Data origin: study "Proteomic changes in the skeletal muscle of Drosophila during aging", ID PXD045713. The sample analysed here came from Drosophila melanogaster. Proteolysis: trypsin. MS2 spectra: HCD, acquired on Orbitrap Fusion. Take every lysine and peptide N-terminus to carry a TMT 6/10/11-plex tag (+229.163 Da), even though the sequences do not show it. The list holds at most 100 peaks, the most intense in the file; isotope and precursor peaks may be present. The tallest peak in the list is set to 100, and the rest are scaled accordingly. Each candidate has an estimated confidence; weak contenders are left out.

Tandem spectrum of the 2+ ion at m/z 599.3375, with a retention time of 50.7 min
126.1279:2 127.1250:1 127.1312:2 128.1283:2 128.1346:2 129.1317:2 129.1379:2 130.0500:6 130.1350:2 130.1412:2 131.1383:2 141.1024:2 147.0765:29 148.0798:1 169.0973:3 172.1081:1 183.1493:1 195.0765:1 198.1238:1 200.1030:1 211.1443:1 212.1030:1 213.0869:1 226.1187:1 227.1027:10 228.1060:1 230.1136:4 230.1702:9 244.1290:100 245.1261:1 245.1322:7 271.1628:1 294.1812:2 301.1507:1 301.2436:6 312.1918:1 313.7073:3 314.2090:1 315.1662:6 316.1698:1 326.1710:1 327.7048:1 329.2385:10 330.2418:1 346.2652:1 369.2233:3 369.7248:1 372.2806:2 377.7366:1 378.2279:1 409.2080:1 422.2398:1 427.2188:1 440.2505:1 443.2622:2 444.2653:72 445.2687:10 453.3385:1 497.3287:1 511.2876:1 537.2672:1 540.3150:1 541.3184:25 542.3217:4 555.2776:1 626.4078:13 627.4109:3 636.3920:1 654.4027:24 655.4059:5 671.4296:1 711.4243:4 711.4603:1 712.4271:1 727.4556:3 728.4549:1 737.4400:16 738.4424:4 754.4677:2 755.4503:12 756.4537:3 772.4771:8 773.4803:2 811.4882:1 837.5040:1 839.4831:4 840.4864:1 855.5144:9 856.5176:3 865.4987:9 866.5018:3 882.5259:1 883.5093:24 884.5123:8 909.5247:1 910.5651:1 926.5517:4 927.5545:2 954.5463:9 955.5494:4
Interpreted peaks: 244.1290 y2, 444.2653 b2, 147.0765 y1, 541.3184 b3, 654.4027 b4, 883.5093 b6, 737.4400 b5-H2O, 626.4078 a4, 755.4503 b5, 227.1027 y2-NH3, 329.2385 b1, 445.2687 b2 isotope, 954.5463 b7, 865.4987 b6-H2O, 855.5144 a6, 230.1702 cleaved tag, 884.5123 b6 isotope, 245.1322 y2 isotope, 315.1662 y3, 301.2436 a1, 655.4059 b4 isotope, 230.1136 internal TQ, 738.4424 b5-H2O isotope, 926.5517 a7, 542.3217 b3 isotope, 955.5494 b7 isotope, 756.4537 b5 isotope, 727.4556 a5, 856.5176 a6 isotope, 627.4109 a4 isotope, 866.5018 b6-H2O isotope, 169.0973 internal AP, 128.1346 reporter, 127.1312 reporter, 130.1412 reporter, 129.1379 reporter, 129.1317 reporter, 126.1279 reporter, 131.1383 reporter, 130.1350 reporter, 141.1024 internal AP-CO, 128.1283 reporter, 927.5545 a7 isotope, 294.1812 internal PIT-H2O, 127.1250 reporter, 728.4549 a5 isotope, 440.2505 internal PITQ, 212.1030 internal TQ-H2O, 301.1507 internal TQA, 226.1187 y2-H2O, 148.0798 y1 isotope, 511.2876 internal PITQA, 312.1918 internal PIT, 183.1493 internal PI-CO, 326.1710 internal DPI, 330.2418 b1 isotope, 211.1443 internal PI, 427.2188 internal DPIT, 636.3920 b4-H2O, 228.1060 y2-NH3 isotope, 316.1698 y3 isotope, 172.1081 internal QA-CO, 200.1030 internal QA, 213.0869 internal DP
First choice: VDPITQAPQ
Match confidence: 0.99
Alternatives: none
Formula: C50[13C]4H89N12[15N]O17
Intensity explained: 90%
Source protein: ATP synthase-coupling factor 6, mitochondrial (ATPsynCF6, Q24407)
Protein's organism: Drosophila melanogaster
Observed mass: 1196.660 Da
Residues the ladder does not order: none